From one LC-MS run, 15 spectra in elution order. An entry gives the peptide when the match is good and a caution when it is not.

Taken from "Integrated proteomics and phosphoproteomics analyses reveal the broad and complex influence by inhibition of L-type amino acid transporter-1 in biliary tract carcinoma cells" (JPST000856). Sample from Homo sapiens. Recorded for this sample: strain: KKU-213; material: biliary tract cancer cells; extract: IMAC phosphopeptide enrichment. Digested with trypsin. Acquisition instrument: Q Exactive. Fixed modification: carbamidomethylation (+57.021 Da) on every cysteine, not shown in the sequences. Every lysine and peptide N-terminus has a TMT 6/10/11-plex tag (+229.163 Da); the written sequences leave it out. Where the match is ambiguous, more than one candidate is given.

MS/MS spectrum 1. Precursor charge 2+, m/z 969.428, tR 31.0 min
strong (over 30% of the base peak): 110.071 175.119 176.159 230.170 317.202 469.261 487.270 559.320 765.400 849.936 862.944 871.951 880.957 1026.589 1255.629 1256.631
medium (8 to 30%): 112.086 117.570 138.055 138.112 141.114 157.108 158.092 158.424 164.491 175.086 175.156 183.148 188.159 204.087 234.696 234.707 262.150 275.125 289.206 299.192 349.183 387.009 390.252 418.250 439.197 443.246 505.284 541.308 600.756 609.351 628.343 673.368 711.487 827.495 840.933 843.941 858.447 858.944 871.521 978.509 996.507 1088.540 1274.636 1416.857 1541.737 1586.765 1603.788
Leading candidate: STS(ph)PAGQHHS(ph)PISSR [98%]
Modified residues: phosphorylation on S3 and phosphorylation on S10
Theoretical neutral mass: 1936.8397 Da
Intensity explained: 44%
Residues whose order the peaks leave open: S3-S10, P11-I12
Annotation:
m/z 110.071: immonium H
m/z 112.086: immonium R-NH3
m/z 157.108: y1-H2O
m/z 158.092: y1-NH3
m/z 175.119: y1
m/z 230.170: tag ion
m/z 262.150: y2
m/z 289.206: a1
m/z 317.202: b1
m/z 349.183: y3
m/z 390.252: a2
m/z 418.250: b2
m/z 487.270: b3-H3PO4
m/z 541.308: y5-H2O
m/z 559.320: y5
m/z 628.343: y6-H3PO4
m/z 765.400: y7-H3PO4
m/z 1255.629: y12-H3PO4
m/z 1256.631: y12-H3PO4 iso1

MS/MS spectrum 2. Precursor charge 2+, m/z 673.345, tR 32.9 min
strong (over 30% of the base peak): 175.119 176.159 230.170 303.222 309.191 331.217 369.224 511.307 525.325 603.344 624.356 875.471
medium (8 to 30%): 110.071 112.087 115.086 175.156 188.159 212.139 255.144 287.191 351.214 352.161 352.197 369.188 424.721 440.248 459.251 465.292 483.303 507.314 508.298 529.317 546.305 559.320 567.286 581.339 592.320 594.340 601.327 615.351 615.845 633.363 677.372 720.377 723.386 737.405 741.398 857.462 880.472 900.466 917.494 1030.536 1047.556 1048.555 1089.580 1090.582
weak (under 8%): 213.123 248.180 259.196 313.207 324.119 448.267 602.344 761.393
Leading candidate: TPT(ph)PDRPPR [99%]
Modified residues: phosphorylation on T3
Theoretical neutral mass: 1344.6754 Da
Intensity explained: 47%
Residues whose order the peaks leave open: P2-T3, P4-D5
Annotation:
m/z 112.087: immonium R-NH3
m/z 175.119: y1
m/z 230.170: tag ion
m/z 255.144: y2-NH3
m/z 303.222: a1
m/z 331.217: b1
m/z 351.214: y3-H2O
m/z 352.197: y3-NH3
m/z 369.188: int PDR
m/z 369.224: y3
m/z 440.248: b6-H3PO4++
m/z 459.251: y8-H3PO4++
m/z 507.314: y4-H2O
m/z 508.298: y4-NH3
m/z 511.307: b3-H3PO4
m/z 525.325: y4
m/z 624.356: prec-H3PO4++
m/z 720.377: y6-NH3
m/z 723.386: b5-H3PO4
m/z 737.405: y6
m/z 917.494: y8-H3PO4

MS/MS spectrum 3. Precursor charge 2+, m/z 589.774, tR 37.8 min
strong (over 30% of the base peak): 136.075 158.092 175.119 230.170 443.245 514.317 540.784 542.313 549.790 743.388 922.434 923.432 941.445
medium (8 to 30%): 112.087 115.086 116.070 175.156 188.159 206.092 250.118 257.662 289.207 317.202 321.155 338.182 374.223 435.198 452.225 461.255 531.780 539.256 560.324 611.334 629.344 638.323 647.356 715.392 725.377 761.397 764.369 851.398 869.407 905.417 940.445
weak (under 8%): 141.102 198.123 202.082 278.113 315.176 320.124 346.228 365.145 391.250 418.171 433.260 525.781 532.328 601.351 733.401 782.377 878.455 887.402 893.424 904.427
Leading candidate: SGS(ph)VSNYR [90%]; or SGSVS(ph)NYR [10%]
The peaks do not settle the modification site.
Modified residues: phosphorylation on S3
Theoretical neutral mass: 1177.5332 Da
Intensity explained: 50%
Residues whose order the peaks leave open: none
Annotation under the best match:
m/z 112.087: immonium R-NH3
m/z 136.075: immonium Y
m/z 158.092: y1-NH3
m/z 175.119: y1
m/z 202.082: int SN
m/z 230.170: tag ion
m/z 250.118: int NY-CO
m/z 278.113: int NY
m/z 289.207: a1
m/z 317.202: b1
m/z 321.155: y2-NH3
m/z 338.182: y2
m/z 346.228: a2
m/z 365.145: int SNY
m/z 374.223: b2
m/z 435.198: y3-NH3
m/z 443.245: b3-H3PO4
m/z 452.225: y3
m/z 539.256: y4
m/z 540.784: prec-H3PO4++
m/z 542.313: b4-H3PO4
m/z 629.344: b5-H3PO4
m/z 638.323: y5
m/z 743.388: b6-H3PO4
m/z 764.369: y7-H3PO4

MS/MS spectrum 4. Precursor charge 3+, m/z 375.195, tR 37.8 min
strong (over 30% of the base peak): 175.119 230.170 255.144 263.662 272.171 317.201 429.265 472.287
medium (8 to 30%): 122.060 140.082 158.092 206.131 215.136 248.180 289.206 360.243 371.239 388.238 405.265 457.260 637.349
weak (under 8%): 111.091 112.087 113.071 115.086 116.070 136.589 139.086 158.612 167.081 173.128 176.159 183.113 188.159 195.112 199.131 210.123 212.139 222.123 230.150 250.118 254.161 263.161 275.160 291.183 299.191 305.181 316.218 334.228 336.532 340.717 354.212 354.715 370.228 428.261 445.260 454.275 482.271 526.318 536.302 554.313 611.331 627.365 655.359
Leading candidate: SAS(ph)PTVPR [98%]
Modified residues: phosphorylation on S3
Theoretical neutral mass: 1122.5637 Da
Intensity explained: 52%
Residues whose order the peaks leave open: S3-P4
Annotation:
m/z 112.087: immonium R-NH3
m/z 136.589: y2++
m/z 158.092: y1-NH3
m/z 175.119: y1
m/z 230.170: tag ion
m/z 254.161: y2-H2O
m/z 255.144: y2-NH3
m/z 272.171: y2
m/z 289.206: a1
m/z 317.201: b1
m/z 354.212: y3-NH3
m/z 360.243: a2
m/z 370.228: b2-H2O
m/z 371.239: y3
m/z 388.238: b2
m/z 454.275: y4-H2O
m/z 457.260: b3-H3PO4
m/z 472.287: y4
m/z 554.313: b4-H3PO4
m/z 655.359: b5-H3PO4

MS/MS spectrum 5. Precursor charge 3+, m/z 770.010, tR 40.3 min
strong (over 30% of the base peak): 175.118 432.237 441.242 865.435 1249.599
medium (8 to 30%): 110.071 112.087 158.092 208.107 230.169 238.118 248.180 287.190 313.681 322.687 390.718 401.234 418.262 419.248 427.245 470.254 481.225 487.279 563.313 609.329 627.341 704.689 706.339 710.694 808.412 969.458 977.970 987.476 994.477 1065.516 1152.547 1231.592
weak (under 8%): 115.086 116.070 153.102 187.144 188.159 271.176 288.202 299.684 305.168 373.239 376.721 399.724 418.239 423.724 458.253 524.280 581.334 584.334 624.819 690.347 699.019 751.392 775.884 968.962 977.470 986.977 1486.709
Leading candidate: GNS(ph)RPGT(ph)PSAEGGSTSSTLR [98%]
Modified residues: phosphorylation on S3 and phosphorylation on T7
Theoretical neutral mass: 2307.0096 Da
Intensity explained: 41%
Residues whose order the peaks leave open: S3-T7, S14-T15, S16-T18
Annotation:
m/z 112.087: immonium R-NH3
m/z 158.092: y1-NH3
m/z 175.118: y1
m/z 230.169: tag ion
m/z 271.176: y2-NH3
m/z 287.190: b1
m/z 288.202: y2
m/z 313.681: b4-H3PO4++
m/z 373.239: a2
m/z 390.718: b6-H3PO4++
m/z 401.234: b2
m/z 470.254: b3-H3PO4
m/z 481.225: b7-H3PO4++
m/z 563.313: y5
m/z 751.392: y7
m/z 808.412: y8
m/z 865.435: y9
m/z 994.477: y10
m/z 1065.516: y11
m/z 1152.547: y12
m/z 1231.592: y13-H2O
m/z 1249.599: y13
m/z 1486.709: y16-H3PO4

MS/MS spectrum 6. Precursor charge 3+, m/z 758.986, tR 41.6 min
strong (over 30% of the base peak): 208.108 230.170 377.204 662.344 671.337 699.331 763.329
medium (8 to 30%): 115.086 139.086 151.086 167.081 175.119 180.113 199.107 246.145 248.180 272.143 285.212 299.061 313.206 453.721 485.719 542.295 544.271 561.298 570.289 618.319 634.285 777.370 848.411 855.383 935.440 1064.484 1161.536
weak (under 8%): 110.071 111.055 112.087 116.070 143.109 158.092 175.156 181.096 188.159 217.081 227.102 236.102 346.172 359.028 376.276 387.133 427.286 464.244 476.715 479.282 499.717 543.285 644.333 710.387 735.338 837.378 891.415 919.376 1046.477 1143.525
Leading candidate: M(ox)PCESS(ph)PPESADTPTSTR [85%]; or M(ox)PCES(ph)SPPESADTPTSTR [15%]
The peaks do not settle the modification site.
Modified residues: oxidation on M1 and phosphorylation on S6
Theoretical neutral mass: 2273.9384 Da
Intensity explained: 52%
Residues whose order the peaks leave open: P2-C3, S5-P7, T15-T17
Annotation under the best match:
m/z 112.087: immonium R-NH3
m/z 158.092: y1-NH3
m/z 175.119: y1
m/z 230.170: tag ion
m/z 272.143: y5-H2O++
m/z 346.172: y3-NH3
m/z 377.204: b1
m/z 387.133: int PCE
m/z 464.244: y4
m/z 543.285: y5-H2O
m/z 544.271: y5-NH3
m/z 561.298: y5
m/z 570.289: b3-CH4SO
m/z 634.285: b3
m/z 644.333: y6-H2O
m/z 662.344: y6
m/z 699.331: b4-CH4SO
m/z 735.338: a4
m/z 763.329: b4
m/z 777.370: y7
m/z 848.411: y8
m/z 919.376: b6-H3PO4
m/z 935.440: y9
m/z 1046.477: y10-H2O
m/z 1064.484: y10
m/z 1143.525: y11-H2O
m/z 1161.536: y11

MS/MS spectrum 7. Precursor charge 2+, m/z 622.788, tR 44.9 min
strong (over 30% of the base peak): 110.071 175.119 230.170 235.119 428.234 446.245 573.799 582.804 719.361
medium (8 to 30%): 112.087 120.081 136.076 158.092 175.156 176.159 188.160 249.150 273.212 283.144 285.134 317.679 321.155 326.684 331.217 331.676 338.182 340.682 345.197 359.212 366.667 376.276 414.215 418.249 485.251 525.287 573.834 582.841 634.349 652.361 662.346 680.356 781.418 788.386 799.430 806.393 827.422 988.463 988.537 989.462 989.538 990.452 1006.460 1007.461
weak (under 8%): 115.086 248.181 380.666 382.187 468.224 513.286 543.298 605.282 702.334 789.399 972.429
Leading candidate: ES(ph)PHFYR [99%]
Modified residues: phosphorylation on S2
Theoretical neutral mass: 1243.5590 Da
Intensity explained: 47%
Residues whose order the peaks leave open: P3-H4
Annotation:
m/z 110.071: immonium H
m/z 112.087: immonium R-NH3
m/z 120.081: immonium F
m/z 136.076: immonium Y
m/z 158.092: y1-NH3
m/z 175.119: y1
m/z 230.170: tag ion
m/z 321.155: y2-NH3
m/z 331.217: a1
m/z 331.676: b4-H3PO4++
m/z 338.182: y2
m/z 359.212: b1
m/z 380.666: b4++
m/z 382.187: int PHF
m/z 428.234: b2-H3PO4
m/z 468.224: y3-NH3
m/z 485.251: y3
m/z 525.287: b3-H3PO4
m/z 573.799: prec-H3PO4++
m/z 605.282: y4-NH3
m/z 662.346: b4-H3PO4
m/z 702.334: y5-NH3
m/z 719.361: y5
m/z 788.386: y6-H3PO4

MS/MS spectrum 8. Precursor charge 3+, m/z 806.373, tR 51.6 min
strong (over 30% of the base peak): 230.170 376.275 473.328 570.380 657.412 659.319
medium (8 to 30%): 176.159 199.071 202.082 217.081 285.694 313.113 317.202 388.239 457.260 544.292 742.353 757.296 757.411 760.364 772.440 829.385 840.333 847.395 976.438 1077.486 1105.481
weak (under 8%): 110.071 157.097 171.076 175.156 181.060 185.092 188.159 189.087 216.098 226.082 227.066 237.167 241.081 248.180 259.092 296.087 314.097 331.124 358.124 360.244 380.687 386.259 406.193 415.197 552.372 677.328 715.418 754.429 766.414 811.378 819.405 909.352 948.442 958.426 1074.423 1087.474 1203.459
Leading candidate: SAS(ph)SDTSEELNSQDSPPK [80%]; or SASS(ph)DTSEELNSQDSPPK [20%]
The peaks do not settle the modification site.
Annotation under the best match:
m/z 157.097: int SP-CO
m/z 171.076: int TS-H2O
m/z 185.092: int SP
m/z 189.087: int TS
m/z 199.071: int DT-H2O
m/z 202.082: int NS
m/z 216.098: int SQ
m/z 217.081: int DT
m/z 230.170: tag ion
m/z 237.167: y2++
m/z 241.081: int EE-H2O
m/z 259.092: int EE
m/z 285.694: y3++
m/z 313.113: int SQD-H2O
m/z 317.202: b1
m/z 331.124: int SQD
m/z 360.244: a2
m/z 376.275: y1
m/z 388.239: b2
m/z 457.260: b3-H3PO4
m/z 473.328: y2
m/z 544.292: b4-H3PO4
m/z 552.372: y3-H2O
m/z 570.380: y3
m/z 657.412: y4
m/z 659.319: b5-H3PO4
m/z 754.429: y5-H2O
m/z 757.296: b5
m/z 760.364: b6-H3PO4
m/z 772.440: y5
m/z 840.333: b6-H2O
m/z 847.395: b7-H3PO4
m/z 976.438: b8-H3PO4
m/z 1074.423: b8
m/z 1105.481: b9-H3PO4
m/z 1203.459: b9

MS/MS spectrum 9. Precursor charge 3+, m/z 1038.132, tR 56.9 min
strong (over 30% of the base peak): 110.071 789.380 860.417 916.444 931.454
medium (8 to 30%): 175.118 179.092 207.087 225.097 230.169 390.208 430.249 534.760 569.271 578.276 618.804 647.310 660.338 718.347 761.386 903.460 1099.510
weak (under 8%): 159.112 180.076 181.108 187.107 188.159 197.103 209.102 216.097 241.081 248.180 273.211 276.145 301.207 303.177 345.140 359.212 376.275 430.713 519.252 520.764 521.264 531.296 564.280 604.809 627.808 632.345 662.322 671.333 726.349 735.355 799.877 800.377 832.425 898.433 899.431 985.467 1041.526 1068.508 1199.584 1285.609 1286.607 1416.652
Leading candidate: AETEEAAHSVSQEMSVNS(ph)PTAQESQR [99%]
Modified residues: phosphorylation on S18
Theoretical neutral mass: 3111.3655 Da
Intensity explained: 89%
Residues whose order the peaks leave open: S11-Q12, M14-S18, P19-T20
Annotation:
m/z 110.071: immonium H
m/z 159.112: int SV-CO
m/z 175.118: y1
m/z 181.108: int AH-CO
m/z 187.107: int SV
m/z 197.103: int HS-CO
m/z 207.087: int HS-H2O
m/z 209.102: int AH
m/z 216.097: int SQ
m/z 225.097: int HS
m/z 230.169: tag ion
m/z 273.211: a1
m/z 301.207: b1
m/z 303.177: y2
m/z 345.140: int SQE
m/z 390.208: y3
m/z 430.249: b2
m/z 519.252: y4
m/z 531.296: b3
m/z 534.760: b8++
m/z 569.271: b9-H2O++
m/z 578.276: b9++
m/z 618.804: b10-H2O++
m/z 627.808: b10++
m/z 632.345: a4
m/z 647.310: y5
m/z 660.338: b4
m/z 662.322: b11-H2O++
m/z 718.347: y6
m/z 726.349: b12-H2O++
m/z 735.355: b12++
m/z 761.386: a5
m/z 789.380: b5
m/z 799.877: b13++
m/z 800.377: b13++ iso1
m/z 832.425: a6
m/z 860.417: b6
m/z 898.433: y8-H2O
m/z 903.460: a7
m/z 916.444: y8
m/z 931.454: b7
m/z 985.467: y9-H3PO4
m/z 1068.508: b8
m/z 1099.510: y10-H3PO4
m/z 1285.609: y12-H3PO4
m/z 1416.652: y13-H3PO4

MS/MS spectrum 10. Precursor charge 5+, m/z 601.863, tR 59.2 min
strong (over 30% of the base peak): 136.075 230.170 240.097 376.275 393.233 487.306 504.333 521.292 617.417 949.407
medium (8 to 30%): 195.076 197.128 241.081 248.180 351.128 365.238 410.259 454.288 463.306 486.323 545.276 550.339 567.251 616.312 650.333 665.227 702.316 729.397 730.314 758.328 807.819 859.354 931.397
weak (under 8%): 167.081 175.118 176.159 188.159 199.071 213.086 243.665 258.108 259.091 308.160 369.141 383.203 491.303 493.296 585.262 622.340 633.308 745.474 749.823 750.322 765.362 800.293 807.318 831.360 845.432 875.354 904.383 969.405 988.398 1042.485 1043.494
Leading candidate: YQEDS(ph)DPERS(ph)DYEEQQLQK [90%]; or YQEDS(ph)DPERSDY(ph)EEQQLQK [5%]
The peaks do not settle the modification site.
Modified residues: phosphorylation on S5 and phosphorylation on S10
Theoretical neutral mass: 3004.2782 Da
Intensity explained: 67%
Residues whose order the peaks leave open: S5-Q15
Annotation under the best match:
m/z 136.075: immonium Y
m/z 213.086: int DP
m/z 230.170: tag ion
m/z 240.097: int QE-H2O
m/z 241.081: int EE-H2O
m/z 258.108: int QE
m/z 259.091: int EE
m/z 365.238: a1
m/z 376.275: y1
m/z 383.203: int PER
m/z 393.233: b1
m/z 486.323: y2-H2O
m/z 487.306: y2-NH3
m/z 493.296: a2
m/z 504.333: y2
m/z 521.292: b2
m/z 617.417: y3
m/z 622.340: a3
m/z 633.308: b3-NH3
m/z 650.333: b3
m/z 665.227: int PERS(ph)D
m/z 745.474: y4
m/z 765.362: b4
m/z 807.318: b11-H3PO4++
m/z 807.819: b11-H3PO4++ iso1
m/z 949.407: b6-H3PO4

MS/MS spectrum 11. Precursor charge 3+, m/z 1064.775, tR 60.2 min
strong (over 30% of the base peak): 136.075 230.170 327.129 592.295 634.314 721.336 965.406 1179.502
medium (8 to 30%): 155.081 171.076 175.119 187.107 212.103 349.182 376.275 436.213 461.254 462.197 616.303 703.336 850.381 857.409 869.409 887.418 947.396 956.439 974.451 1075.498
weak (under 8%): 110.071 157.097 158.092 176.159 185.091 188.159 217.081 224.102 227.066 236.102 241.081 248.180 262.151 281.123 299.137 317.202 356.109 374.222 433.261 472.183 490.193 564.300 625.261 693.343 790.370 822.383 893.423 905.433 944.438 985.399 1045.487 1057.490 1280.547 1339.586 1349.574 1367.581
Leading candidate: SGSMEEDVDTSPGGDYYTSPSS(ph)PTSSSR [99%]
Modified residues: phosphorylation on S22
Theoretical neutral mass: 3191.2965 Da
Intensity explained: 77%
Residues whose order the peaks leave open: V8-D9, P12-S19, P20-S22, P23-T24
Annotation:
m/z 136.075: immonium Y
m/z 155.081: int PG
m/z 157.097: int SP-CO
m/z 158.092: y1-NH3
m/z 175.119: y1
m/z 185.091: int SP
m/z 212.103: int PGG
m/z 217.081: int DT
m/z 230.170: tag ion
m/z 262.151: y2
m/z 317.202: b1
m/z 327.129: int PGGD
m/z 349.182: y3
m/z 374.222: b2
m/z 433.261: a3
m/z 436.213: y4
m/z 461.254: b3
m/z 490.193: int PGGDY
m/z 564.300: a4
m/z 592.295: b4
m/z 616.303: y6-H2O
m/z 634.314: y6
m/z 693.343: a5
m/z 721.336: b5
m/z 790.370: y8-H3PO4
m/z 822.383: a6
m/z 850.381: b6
m/z 887.418: y9-H3PO4
m/z 947.396: b7-H2O
m/z 965.406: b7
m/z 974.451: y10-H3PO4
m/z 985.399: y9
m/z 1075.498: y11-H3PO4
m/z 1179.502: b9
m/z 1280.547: b10
m/z 1339.586: a11
m/z 1349.574: b11-H2O
m/z 1367.581: b11

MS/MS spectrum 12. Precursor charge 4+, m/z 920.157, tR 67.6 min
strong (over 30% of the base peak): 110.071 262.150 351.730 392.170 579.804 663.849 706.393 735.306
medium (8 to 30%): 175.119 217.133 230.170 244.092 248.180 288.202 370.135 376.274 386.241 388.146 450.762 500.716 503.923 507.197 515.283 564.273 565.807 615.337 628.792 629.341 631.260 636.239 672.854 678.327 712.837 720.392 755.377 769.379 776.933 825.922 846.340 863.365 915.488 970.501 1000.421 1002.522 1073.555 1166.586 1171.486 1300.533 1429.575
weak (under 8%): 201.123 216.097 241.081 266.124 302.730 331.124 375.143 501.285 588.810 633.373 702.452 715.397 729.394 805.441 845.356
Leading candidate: KDS(ph)EEEVS(ph)LLGSQDIEEGNHQVEDGCR [70%]; or KDS(ph)EEEVSLLGS(ph)QDIEEGNHQVEDGCR [25%]
The peaks do not settle the modification site.
Annotation under the best match:
m/z 110.071: immonium H
m/z 175.119: y1
m/z 216.097: int SQ
m/z 230.170: tag ion
m/z 244.092: int QD
m/z 266.124: int HQ
m/z 331.124: int SQD
m/z 351.730: b2++
m/z 375.143: y3-NH3
m/z 386.241: b3-H3PO4++
m/z 388.146: int GSQD
m/z 392.170: y3
m/z 450.762: b4-H3PO4++
m/z 500.716: y8++
m/z 507.197: y4
m/z 515.283: b5-H3PO4++
m/z 564.273: b5++
m/z 579.804: b6-H3PO4++
m/z 628.792: b6++
m/z 629.341: b7-H3PO4++
m/z 636.239: y5
m/z 678.327: b7++
m/z 702.452: b2
m/z 712.837: b8-H3PO4++
m/z 735.306: y6
m/z 769.379: b9-H3PO4++
m/z 825.922: b10-H3PO4++
m/z 845.356: y7-H2O
m/z 846.340: y7-NH3
m/z 863.365: y7
m/z 1000.421: y8
m/z 1171.486: y10
m/z 1300.533: y11
m/z 1429.575: y12

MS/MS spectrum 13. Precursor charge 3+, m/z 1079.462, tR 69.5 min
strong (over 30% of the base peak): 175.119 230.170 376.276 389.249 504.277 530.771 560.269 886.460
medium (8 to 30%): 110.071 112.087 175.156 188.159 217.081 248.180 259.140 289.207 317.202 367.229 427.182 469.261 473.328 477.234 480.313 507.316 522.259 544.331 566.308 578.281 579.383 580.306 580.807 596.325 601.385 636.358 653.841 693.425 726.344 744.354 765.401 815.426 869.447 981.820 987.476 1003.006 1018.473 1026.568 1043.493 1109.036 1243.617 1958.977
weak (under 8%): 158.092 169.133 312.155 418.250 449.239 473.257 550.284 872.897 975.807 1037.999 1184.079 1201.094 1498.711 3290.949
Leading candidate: HIVNHDDVFEESEELS(ph)S(ph)DEEMK [50%]; or HIVNHDDVFEES(ph)EELS(ph)SDEEMK [25%]; or HIVNHDDVFEES(ph)EELSS(ph)DEEMK [20%]
The peaks do not settle the modification site.
Annotation under the best match:
m/z 110.071: immonium H
m/z 230.170: tag ion
m/z 367.229: b1
m/z 376.276: y1
m/z 473.257: b6++
m/z 480.313: b2
m/z 507.316: y2
m/z 522.259: b7-NH3++
m/z 530.771: b7++
m/z 579.383: b3
m/z 580.306: b8++
m/z 580.807: b8++ iso1
m/z 636.358: y3
m/z 653.841: b9++
m/z 693.425: b4
m/z 765.401: y4

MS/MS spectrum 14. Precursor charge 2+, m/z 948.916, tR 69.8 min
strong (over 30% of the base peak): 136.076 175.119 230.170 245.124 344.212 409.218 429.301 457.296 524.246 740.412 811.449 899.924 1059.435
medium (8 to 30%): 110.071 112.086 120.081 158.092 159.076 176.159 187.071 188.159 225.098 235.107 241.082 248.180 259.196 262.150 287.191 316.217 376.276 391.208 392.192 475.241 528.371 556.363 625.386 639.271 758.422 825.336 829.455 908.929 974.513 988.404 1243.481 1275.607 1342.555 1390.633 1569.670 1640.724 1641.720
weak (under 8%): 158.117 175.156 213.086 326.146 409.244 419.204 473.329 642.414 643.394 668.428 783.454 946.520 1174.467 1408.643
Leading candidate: GGLVS(ph)DAYGEDDFSR [99%]
Modified residues: phosphorylation on S5
Theoretical neutral mass: 1895.8141 Da
Intensity explained: 79%
Residues whose order the peaks leave open: G9-E10
Annotation:
m/z 112.086: immonium R-NH3
m/z 120.081: immonium F
m/z 136.076: immonium Y
m/z 158.092: y1-NH3
m/z 159.076: int DA-CO
m/z 175.119: y1
m/z 187.071: int DA
m/z 230.170: tag ion
m/z 235.107: int AY
m/z 245.124: y2-NH3
m/z 259.196: a1
m/z 262.150: y2
m/z 287.191: b1
m/z 316.217: a2
m/z 344.212: b2
m/z 391.208: y3-H2O
m/z 392.192: y3-NH3
m/z 409.218: y3
m/z 429.301: a3
m/z 457.296: b3
m/z 524.246: y4
m/z 528.371: a4
m/z 556.363: b4
m/z 625.386: b5-H3PO4
m/z 639.271: y5
m/z 740.412: b6-H3PO4
m/z 811.449: b7-H3PO4
m/z 825.336: y7
m/z 899.924: prec-H3PO4++
m/z 974.513: b8-H3PO4
m/z 988.404: y8
m/z 1059.435: y9
m/z 1174.467: y10
m/z 1243.481: y11-H3PO4
m/z 1275.607: b11-H3PO4
m/z 1342.555: y12-H3PO4
m/z 1390.633: b12-H3PO4

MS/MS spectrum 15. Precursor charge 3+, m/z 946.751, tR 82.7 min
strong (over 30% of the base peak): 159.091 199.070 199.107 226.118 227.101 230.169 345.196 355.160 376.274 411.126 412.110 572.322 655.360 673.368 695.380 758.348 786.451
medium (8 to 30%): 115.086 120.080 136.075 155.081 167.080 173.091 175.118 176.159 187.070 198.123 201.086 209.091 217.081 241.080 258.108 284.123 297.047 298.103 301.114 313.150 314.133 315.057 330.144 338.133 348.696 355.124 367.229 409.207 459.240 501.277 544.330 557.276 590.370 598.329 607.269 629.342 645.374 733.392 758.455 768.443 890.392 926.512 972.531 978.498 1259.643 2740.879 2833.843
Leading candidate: DNLTLWTADNAGEEGGEAPQEPQS(ph) [90%]
Modified residues: phosphorylation on S24
Theoretical neutral mass: 2837.2232 Da
Intensity explained: 42%
Residues whose order the peaks leave open: T7-D9, N10-E21, P22-S24
Annotation:
m/z 159.091: immonium W
m/z 230.169: tag ion
m/z 258.108: int AGE
m/z 297.047: y2-NH3
m/z 301.114: int ADN
m/z 313.150: y3-H3PO4
m/z 345.196: b1
m/z 355.160: int PQE
m/z 411.126: y3
m/z 459.240: b2
m/z 544.330: a3
m/z 572.322: b3
m/z 645.374: a4
m/z 655.360: b4-H2O
m/z 673.368: b4
m/z 758.455: a5
m/z 768.443: b5-H2O
m/z 786.451: b5
m/z 972.531: b6
m/z 1259.643: b9